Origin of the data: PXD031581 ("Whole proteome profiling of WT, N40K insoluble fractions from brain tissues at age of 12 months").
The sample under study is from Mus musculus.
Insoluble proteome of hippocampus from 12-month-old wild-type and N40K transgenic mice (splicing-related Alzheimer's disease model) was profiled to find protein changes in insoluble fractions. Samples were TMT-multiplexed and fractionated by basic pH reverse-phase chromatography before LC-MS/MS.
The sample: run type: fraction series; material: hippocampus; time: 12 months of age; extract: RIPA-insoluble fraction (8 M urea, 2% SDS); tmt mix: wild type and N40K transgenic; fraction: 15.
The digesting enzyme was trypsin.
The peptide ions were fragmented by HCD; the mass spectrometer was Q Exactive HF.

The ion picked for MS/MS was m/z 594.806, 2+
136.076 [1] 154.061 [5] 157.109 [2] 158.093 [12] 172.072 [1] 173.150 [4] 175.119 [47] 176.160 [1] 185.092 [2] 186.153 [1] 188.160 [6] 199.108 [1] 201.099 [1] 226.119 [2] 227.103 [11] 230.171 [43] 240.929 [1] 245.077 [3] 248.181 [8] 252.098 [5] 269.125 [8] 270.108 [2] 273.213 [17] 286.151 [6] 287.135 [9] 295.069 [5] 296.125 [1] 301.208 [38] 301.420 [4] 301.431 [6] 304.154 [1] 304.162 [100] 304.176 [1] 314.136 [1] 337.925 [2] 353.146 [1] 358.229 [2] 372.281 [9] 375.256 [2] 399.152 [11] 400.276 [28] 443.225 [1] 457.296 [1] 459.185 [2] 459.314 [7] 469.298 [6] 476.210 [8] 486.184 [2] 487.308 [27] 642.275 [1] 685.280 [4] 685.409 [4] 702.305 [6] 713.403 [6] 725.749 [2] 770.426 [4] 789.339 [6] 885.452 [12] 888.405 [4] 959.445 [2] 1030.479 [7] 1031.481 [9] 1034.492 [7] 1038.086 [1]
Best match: (+229.16)-AVSPEGDER
Chance of being right: 99%
PTMs: a TMT 6/10/11-plex tag on the N-terminus
Molecular formula: C46[13C]4H82N13[15N]O19
Share of listed intensity explained: 81%
Species: Mus musculus
Precursor neutral mass: 1187.597 Da
Order taken from the database: P4-E5
Explained peaks:
157.109  y1-18
158.093  y1-17
175.119  y1
185.092  int(SP)
199.108  int(PE-28)
227.103  int(PE)
230.171  whole tag
245.077  int(DE)
273.213  a1
286.151  y2-18
287.135  y2-17
296.125  int(SPE-18)
301.208  b1
304.162  y2
314.136  int(SPE)
372.281  a2
399.152  int(PEGD)
400.276  b2
459.185  y4-17
459.314  a3
469.298  b3-18
476.210  y4
487.308  b3
685.280  y6-17
685.409  a5
702.305  y6
713.403  b5
770.426  b6
789.339  y7
885.452  b7
888.405  y8